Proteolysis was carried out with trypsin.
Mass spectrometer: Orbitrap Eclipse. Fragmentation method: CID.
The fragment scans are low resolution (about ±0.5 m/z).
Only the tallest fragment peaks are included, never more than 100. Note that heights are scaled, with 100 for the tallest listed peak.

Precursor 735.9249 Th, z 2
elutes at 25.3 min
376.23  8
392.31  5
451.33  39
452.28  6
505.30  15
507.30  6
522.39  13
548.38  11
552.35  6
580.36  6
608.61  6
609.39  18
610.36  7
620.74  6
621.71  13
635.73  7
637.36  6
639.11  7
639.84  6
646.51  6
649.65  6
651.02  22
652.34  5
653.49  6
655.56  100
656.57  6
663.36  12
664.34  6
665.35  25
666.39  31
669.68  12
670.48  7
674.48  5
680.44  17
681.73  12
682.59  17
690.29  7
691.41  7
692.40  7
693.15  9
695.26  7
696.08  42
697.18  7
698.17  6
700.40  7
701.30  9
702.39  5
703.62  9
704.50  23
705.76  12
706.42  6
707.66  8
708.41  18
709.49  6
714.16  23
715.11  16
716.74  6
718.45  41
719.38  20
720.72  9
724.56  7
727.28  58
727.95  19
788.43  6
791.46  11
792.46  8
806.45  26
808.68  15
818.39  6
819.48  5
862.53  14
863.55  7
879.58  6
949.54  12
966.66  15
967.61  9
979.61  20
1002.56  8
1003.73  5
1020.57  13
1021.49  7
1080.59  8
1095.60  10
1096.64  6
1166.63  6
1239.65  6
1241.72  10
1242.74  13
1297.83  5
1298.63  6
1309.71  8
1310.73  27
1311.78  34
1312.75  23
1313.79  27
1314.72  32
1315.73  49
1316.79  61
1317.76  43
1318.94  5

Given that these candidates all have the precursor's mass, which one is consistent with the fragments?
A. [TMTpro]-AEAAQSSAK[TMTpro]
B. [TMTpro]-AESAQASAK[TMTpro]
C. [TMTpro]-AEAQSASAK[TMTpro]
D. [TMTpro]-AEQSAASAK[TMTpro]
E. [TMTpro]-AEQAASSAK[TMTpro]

Answer: B
b and y ions matched in the spectrum: 12 for A, 16 for B, 14 for C, 14 for D and 13 for E.

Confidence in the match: 99%
Interpreted peaks:
* 451.33 = y1
* 522.39 = y2
* 609.39 = y3
* 680.44 = y4
* 808.68 = y5
* 879.58 = y6
* 966.66 = y7
* 1095.60 = y8
* 548.38 = y8^2+
* 376.23 = b1
* 505.30 = b2
* 663.36 = b4
* 791.46 = b5
* 862.53 = b6
* 949.54 = b7
* 1020.57 = b8
* 1002.56 = b8-H2O
* 727.28 = precursor-H2O^2+
* 452.28 = y1 M+1
* 610.36 = y3 M+1
* 664.34 = b4 M+1
* 863.55 = b6 M+1
* 967.61 = y7 M+1
* 1003.73 = b8-H2O M+1
* 1021.49 = b8 M+1
* 1096.64 = y8 M+1